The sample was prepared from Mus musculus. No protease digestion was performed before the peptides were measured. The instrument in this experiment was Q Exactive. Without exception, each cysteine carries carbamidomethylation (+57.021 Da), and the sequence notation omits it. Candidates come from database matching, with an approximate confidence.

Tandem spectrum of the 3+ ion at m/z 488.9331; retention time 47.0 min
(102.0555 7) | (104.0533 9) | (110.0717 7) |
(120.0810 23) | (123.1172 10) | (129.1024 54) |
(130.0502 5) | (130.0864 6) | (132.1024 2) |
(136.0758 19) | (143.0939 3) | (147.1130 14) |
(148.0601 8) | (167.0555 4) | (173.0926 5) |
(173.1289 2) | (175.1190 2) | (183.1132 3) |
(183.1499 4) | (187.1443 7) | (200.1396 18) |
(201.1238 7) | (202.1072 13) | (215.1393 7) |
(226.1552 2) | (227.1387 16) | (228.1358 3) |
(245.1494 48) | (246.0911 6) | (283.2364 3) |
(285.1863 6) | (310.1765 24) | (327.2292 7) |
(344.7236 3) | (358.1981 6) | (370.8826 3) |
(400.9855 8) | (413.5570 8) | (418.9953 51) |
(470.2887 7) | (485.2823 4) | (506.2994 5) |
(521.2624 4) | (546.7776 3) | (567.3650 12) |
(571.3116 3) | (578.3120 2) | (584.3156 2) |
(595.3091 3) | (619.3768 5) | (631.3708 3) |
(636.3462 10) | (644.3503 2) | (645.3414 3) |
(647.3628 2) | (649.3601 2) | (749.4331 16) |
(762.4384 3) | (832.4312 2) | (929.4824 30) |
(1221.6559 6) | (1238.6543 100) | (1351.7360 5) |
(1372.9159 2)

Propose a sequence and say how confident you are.
1) [+42.0106]-ALPFRKDLGDYK (99%)

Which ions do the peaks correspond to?
y10: 1238.6543
y1-H2O: 129.1024
y2: 310.1765
immonium F: 120.0810
immonium Y: 136.0758
b2: 227.1387
y1: 147.1130
y10+++: 413.5570
y1-NH3: 130.0864
y11: 1351.7360
y5: 595.3091
b10++: 578.3120
internal PFRKD: 644.3503